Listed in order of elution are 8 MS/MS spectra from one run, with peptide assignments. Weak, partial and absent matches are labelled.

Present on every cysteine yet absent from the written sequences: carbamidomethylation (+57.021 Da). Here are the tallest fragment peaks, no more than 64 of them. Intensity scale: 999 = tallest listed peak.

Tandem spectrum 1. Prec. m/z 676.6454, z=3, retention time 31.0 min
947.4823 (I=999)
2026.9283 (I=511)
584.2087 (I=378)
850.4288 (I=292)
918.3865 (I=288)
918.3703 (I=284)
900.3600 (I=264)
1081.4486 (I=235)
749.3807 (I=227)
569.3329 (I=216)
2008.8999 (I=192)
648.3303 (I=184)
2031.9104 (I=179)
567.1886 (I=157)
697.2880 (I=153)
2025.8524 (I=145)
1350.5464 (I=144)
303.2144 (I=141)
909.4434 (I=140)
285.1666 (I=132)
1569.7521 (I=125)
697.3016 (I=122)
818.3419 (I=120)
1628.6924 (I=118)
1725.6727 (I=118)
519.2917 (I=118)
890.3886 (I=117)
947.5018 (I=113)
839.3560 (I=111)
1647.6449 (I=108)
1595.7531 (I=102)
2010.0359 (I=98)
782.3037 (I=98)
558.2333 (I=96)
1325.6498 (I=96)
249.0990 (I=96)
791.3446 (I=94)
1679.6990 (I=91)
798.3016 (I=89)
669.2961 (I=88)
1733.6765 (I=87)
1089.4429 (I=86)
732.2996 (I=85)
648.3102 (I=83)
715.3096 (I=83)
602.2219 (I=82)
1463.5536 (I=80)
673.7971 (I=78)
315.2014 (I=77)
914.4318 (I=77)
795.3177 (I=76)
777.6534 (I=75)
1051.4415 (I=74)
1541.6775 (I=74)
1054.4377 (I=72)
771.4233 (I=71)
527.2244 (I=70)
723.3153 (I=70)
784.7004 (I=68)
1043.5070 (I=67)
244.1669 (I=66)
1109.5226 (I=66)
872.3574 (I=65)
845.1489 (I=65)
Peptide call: DFTGHSSWYPTTETDKR
Match confidence: 0.99
Peak annotations: 947.4823 is y(8); 850.4288 is y(7); 918.3865 is b(16)-18^2; 918.3703 is b(8); 900.3600 is b(8)-18; 1081.4486 is b(9); 749.3807 is y(6); 648.3303 is y(5); 303.2144 is y(2); 1725.6727 is b(15); 519.2917 is y(4); 558.2333 is b(5); 732.2996 is b(7)

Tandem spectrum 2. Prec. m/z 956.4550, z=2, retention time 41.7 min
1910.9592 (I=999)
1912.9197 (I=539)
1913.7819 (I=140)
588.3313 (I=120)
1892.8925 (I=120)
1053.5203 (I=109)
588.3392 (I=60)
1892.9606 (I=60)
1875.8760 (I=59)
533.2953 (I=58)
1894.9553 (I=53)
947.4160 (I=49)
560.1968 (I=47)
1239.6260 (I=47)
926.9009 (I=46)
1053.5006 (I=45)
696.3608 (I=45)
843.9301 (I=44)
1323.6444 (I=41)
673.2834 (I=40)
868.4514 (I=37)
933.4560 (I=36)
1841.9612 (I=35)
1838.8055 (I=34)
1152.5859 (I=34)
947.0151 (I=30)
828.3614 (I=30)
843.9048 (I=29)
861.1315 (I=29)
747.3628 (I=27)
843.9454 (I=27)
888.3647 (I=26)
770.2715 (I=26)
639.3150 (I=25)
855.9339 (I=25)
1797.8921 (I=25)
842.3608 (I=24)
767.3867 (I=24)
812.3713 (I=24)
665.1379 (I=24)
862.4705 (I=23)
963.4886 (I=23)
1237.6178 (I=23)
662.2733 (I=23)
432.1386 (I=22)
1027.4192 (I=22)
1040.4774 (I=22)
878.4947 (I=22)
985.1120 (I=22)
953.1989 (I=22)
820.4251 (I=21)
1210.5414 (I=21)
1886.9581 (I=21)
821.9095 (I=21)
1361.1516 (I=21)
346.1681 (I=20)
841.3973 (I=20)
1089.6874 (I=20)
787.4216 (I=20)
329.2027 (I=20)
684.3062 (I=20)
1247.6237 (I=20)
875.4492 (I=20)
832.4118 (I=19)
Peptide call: DSDNQLSVNATAYLADSK
Match confidence: 0.90
Peak annotations: 1053.5203 is y(10); 533.2953 is y(5); 560.1968 is b(5); 1239.6260 is y(12); 696.3608 is y(6); 673.2834 is b(6); 868.4514 is y(8); 1152.5859 is y(11); 842.3608 is b(8)-17; 767.3867 is y(7); 432.1386 is b(4)

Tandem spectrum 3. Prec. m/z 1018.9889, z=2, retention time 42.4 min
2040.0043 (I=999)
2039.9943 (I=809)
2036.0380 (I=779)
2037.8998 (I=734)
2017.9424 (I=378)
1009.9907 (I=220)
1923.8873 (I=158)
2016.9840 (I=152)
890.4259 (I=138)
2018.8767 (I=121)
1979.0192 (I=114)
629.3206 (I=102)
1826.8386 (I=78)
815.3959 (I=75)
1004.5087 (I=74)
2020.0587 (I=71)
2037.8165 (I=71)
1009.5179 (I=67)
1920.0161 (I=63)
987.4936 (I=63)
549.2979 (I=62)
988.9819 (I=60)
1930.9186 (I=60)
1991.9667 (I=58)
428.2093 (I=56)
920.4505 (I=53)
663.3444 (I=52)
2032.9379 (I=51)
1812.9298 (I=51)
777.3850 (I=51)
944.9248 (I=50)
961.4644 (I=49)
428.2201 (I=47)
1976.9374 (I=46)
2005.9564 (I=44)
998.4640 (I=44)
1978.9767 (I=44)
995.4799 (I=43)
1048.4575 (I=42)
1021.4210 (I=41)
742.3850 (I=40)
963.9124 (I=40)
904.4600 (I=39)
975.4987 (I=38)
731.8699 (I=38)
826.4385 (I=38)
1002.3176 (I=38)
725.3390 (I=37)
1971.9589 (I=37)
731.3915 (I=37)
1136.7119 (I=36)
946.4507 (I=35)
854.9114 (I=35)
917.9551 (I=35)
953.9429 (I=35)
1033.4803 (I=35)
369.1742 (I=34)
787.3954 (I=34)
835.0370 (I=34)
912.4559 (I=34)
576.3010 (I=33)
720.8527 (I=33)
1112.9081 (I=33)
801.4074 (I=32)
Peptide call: LPTSTEWSMLNNNSSVTR
Match confidence: 0.90
Peak annotations: 1009.9907 is p-18^2; 1923.8873 is y(17); 629.3206 is b(6); 1826.8386 is y(16); 815.3959 is b(7); 1004.5087 is y(9); 987.4936 is y(9)-17; 549.2979 is y(5); 663.3444 is y(6); 777.3850 is y(7); 953.9429 is y(17)-17^2; 1033.4803 is b(9); 787.3954 is a(7)

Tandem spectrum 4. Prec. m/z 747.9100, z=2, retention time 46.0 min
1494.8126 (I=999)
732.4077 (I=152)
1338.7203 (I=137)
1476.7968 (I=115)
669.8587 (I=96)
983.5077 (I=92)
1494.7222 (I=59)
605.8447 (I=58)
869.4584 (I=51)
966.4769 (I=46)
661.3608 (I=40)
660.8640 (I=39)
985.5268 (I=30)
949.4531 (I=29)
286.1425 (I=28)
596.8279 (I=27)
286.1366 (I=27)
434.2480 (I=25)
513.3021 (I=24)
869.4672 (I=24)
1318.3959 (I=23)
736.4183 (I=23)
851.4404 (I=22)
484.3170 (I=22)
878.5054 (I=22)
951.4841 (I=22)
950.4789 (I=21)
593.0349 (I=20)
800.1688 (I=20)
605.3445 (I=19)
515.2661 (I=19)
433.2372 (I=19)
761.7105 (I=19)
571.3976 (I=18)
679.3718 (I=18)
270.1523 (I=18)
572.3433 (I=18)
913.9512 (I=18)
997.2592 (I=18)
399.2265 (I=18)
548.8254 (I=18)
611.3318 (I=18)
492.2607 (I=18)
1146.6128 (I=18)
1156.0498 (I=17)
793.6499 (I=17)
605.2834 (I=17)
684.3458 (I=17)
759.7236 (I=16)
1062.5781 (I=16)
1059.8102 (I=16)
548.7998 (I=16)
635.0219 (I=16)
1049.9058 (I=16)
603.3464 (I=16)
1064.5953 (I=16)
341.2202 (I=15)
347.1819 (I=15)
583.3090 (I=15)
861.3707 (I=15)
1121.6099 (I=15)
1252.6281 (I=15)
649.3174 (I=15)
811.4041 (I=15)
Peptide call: GVELLNHWLTNAK
Match confidence: 0.99
Peak annotations: 1494.8126 is p; 732.4077 is y(6); 1338.7203 is y(11); 669.8587 is y(11)^2; 983.5077 is y(8); 966.4769 is y(8)-17; 661.3608 is y(11)-17^2; 660.8640 is y(11)-18^2; 286.1425 is b(3); 596.8279 is y(10)-17^2; 869.4672 is y(7); 605.3445 is y(10)^2; 515.2661 is internal WLTN; 433.2372 is y(4); 399.2265 is b(4); 492.2607 is y(8)^2; 1146.6128 is b(10)-17; 1062.5781 is b(9); 548.7998 is y(9)^2; 341.2202 is internal LLN

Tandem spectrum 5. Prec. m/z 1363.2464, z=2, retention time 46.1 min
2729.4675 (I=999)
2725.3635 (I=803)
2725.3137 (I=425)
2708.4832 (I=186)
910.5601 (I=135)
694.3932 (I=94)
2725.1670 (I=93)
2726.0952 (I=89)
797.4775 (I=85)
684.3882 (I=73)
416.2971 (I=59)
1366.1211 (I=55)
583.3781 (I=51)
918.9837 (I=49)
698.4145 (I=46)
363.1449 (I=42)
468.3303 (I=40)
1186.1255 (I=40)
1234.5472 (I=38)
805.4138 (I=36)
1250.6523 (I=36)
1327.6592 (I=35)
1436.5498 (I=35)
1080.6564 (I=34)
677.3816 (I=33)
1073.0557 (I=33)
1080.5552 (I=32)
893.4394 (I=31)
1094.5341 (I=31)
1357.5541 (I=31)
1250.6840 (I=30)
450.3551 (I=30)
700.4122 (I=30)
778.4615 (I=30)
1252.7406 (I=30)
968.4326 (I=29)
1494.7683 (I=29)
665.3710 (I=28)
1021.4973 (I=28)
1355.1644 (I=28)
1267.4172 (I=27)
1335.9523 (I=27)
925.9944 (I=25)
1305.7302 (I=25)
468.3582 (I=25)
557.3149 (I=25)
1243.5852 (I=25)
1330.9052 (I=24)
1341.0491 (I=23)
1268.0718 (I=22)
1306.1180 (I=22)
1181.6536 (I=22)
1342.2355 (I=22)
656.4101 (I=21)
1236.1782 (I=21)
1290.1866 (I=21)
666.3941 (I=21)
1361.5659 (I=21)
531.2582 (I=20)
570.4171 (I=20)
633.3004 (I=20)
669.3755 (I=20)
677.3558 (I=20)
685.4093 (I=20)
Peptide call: IIKIDDVIPSHQITLETDYDRIK
Match confidence: 0.90
Peak annotations: 910.5601 is b(8); 694.3932 is y(5); 797.4775 is b(7); 416.2971 is y(3); 583.3781 is b(5); 698.4145 is b(6); 1186.1255 is y(20)^2; 893.4394 is y(7)-17; 1494.7683 is y(12); 1021.4973 is y(8)-18; 468.3582 is b(4); 1290.1866 is b(22)^2; 677.3558 is y(5)-17

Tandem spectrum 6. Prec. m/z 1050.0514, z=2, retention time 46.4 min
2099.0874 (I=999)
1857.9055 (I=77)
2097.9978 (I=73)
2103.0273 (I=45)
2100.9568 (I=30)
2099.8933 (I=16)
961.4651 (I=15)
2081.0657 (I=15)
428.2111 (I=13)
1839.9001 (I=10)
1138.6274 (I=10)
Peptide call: IKPWGISNELPENMTEIK
Match confidence: 0.60
Competing matches: anything else [0.40]
Peak annotations: 2099.0874 is p; 1857.9055 is y(16); 961.4651 is y(8); 1839.9001 is b(16); 1138.6274 is b(10)

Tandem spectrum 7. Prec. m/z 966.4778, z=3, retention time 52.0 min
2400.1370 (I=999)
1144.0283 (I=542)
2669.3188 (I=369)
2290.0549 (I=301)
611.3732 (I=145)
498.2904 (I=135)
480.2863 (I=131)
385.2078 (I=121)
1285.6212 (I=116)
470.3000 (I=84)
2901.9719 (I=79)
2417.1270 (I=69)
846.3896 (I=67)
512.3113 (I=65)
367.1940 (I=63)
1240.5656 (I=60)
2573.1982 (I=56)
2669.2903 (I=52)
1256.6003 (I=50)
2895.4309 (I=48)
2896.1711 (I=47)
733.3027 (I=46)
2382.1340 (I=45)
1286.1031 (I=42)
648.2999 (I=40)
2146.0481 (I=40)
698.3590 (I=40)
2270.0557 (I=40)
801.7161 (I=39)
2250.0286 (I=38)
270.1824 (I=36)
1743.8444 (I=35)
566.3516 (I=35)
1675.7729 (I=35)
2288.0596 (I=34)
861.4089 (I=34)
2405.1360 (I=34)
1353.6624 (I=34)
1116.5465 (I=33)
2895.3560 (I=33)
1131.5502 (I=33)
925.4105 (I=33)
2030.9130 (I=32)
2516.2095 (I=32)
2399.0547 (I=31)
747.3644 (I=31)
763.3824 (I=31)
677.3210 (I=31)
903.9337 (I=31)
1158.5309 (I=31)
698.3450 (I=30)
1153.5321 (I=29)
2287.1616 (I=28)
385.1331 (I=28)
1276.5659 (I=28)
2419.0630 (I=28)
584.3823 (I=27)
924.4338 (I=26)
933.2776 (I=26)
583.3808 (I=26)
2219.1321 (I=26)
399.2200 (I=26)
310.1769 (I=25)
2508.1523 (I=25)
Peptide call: EVVGIIPEDYVEISSYKDYPYYQK
Match confidence: 0.90
Peak annotations: 2400.1370 is y(19); 1144.0283 is y(18)^2; 611.3732 is b(6); 498.2904 is b(5); 480.2863 is b(5)-18; 385.2078 is b(4); 1285.6212 is y(21)^2; 367.1940 is b(4)-18; 2669.2903 is y(22); 733.3027 is internal PEDYVE; 2382.1340 is y(19)-18; 270.1824 is internal VGI; 861.4089 is y(6); 698.3450 is y(5); 583.3808 is a(6); 310.1769 is b(3)-18

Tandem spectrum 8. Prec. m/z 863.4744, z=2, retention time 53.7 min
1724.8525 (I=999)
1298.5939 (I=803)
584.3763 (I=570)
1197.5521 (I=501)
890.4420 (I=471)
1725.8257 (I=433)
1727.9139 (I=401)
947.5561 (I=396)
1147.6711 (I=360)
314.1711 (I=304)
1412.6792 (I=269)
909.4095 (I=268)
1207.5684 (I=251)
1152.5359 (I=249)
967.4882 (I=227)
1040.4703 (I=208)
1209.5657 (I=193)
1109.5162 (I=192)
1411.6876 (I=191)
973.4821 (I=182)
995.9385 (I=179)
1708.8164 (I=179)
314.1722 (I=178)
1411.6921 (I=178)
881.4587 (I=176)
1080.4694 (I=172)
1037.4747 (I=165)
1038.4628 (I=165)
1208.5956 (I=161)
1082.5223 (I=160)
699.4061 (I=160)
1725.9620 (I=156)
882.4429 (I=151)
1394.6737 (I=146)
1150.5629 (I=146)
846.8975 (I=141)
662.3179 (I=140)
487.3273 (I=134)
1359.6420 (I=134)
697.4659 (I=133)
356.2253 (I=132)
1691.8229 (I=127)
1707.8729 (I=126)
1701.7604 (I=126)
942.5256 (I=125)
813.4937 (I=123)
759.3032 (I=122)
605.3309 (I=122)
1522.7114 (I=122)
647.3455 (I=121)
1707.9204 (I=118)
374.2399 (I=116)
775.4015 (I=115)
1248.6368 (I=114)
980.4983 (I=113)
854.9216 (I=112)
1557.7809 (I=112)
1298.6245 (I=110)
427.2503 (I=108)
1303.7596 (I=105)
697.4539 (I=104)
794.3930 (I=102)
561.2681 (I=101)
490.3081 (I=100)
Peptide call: ATSYGVTVSYLPLLNK
Match confidence: 0.90
Peak annotations: 584.3763 is y(5); 947.5561 is y(8); 1147.6711 is y(10); 662.3179 is b(7)-18; 487.3273 is y(4); 697.4659 is y(6); 374.2399 is y(3); 1303.7596 is y(12); 561.2681 is b(6)-18
Probably mixed in: ALEITDNSFQDMVLK (2+, m/z 862.43): 314.1711 is b(3); 490.3081 is y(4); 605.3309 is y(5); 967.4882 is y(8)

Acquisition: This one is from Chryseobacterium nematophagum. Experimental condition: material: culture supernatant (secreted proteins); time: overnight culture; extract: TCA precipitation. The peptides come from proteins digested with trypsin. Spectra were acquired on timsTOF HT.